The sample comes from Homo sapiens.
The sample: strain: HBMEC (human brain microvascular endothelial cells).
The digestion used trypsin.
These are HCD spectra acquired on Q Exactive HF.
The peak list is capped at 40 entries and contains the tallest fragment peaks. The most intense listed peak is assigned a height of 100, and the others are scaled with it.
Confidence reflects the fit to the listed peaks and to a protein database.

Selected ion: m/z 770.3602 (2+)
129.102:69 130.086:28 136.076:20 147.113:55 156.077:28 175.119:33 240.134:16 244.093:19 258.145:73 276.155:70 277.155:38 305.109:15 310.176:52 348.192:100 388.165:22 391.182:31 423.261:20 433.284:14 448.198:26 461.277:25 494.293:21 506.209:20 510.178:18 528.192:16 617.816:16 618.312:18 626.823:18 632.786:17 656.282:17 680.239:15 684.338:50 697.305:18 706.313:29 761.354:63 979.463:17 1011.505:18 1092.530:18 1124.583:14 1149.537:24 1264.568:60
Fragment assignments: y1-H2O at 129.102 | y1-NH3 at 130.086 | y1 at 147.113 | int(DQ) at 244.093 | y2-H2O at 258.145 | y2 at 276.155 | y3 at 391.182 | y4 at 506.209 | y10-H2O++ at 617.816 | y10-NH3++ at 618.312 | y10++ at 626.823 | b11++ at 632.786 | y11++ at 684.338 | b12++ at 697.305 | p-H2O++ at 761.354 | y8 at 1011.505 | y9 at 1124.583 | b10 at 1149.537 | b11 at 1264.568
Ranking:
1. GDDQLELIKDDEK + a sodium ion in place of a proton (+21.982 Da) (site open) [0.90]
Precursor neutral mass: 1538.706 Da